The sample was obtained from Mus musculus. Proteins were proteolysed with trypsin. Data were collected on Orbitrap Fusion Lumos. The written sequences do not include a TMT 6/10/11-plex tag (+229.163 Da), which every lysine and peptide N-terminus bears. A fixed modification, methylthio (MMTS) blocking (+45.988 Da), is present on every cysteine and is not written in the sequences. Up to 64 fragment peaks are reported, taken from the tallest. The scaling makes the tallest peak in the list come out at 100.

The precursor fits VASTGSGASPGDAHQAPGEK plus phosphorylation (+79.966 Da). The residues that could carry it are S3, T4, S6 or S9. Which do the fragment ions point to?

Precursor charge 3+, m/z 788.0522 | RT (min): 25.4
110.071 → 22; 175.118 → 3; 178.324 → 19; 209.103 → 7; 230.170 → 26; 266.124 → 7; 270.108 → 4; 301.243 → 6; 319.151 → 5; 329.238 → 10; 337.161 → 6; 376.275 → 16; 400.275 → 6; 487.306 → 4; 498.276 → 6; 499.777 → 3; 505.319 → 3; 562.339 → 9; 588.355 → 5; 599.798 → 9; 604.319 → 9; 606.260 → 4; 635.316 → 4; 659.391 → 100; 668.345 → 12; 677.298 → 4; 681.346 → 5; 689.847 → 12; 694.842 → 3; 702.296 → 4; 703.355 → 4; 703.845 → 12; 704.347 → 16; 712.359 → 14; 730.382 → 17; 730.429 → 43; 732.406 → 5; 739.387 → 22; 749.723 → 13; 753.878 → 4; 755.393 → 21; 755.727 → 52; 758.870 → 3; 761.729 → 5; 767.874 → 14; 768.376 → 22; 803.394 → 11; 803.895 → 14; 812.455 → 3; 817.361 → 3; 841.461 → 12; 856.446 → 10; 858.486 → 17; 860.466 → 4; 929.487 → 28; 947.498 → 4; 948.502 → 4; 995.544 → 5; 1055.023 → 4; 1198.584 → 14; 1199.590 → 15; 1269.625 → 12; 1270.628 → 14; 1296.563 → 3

b6 at 732.406 and b8 at 860.466 will fit S9 but will not fit S6. There is a fit between b4 at 588.355, b6 at 732.406 and b8 at 860.466 and S9, and none between b4 at 588.355, b6 at 732.406 and b8 at 860.466 and T4. Fits S9, not S3: b4 at 588.355, b6 at 732.406 and b8 at 860.466. The answer is S9, corresponding to VASTGSGAS(ph)PGDAHQAPGEK.

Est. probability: 99%
Ion assignments:
659.391 y4
755.727 prec-H3PO4³⁺ M+1
730.429 y5
929.487 b9-H3PO4
230.170 intact tag
110.071 imm(H)
768.376 b15-H3PO4²⁺ M+1
755.393 prec-H3PO4³⁺
858.486 y6
704.347 b14-H3PO4²⁺ M+1
376.275 y1
1199.590 b12-H3PO4 M+1
803.895 b16-H3PO4²⁺ M+1
767.874 b15-H3PO4²⁺
1198.584 b12-H3PO4
1270.628 b13-H3PO4 M+1
1269.625 b13-H3PO4
703.845 b14-H3PO4²⁺
841.461 y6-NH3
668.345 y11²⁺
803.394 b16-H3PO4²⁺
329.238 b1
562.339 y3
209.103 internal AH
266.124 internal HQ
400.275 b2
301.243 a1
337.161 internal AHQ
498.276 y7²⁺
732.406 b6
588.355 b4
995.544 y7
860.466 b8
270.108 internal PGD
606.260 internal PGDAHQ
487.306 b3
505.319 y2
1296.563 b12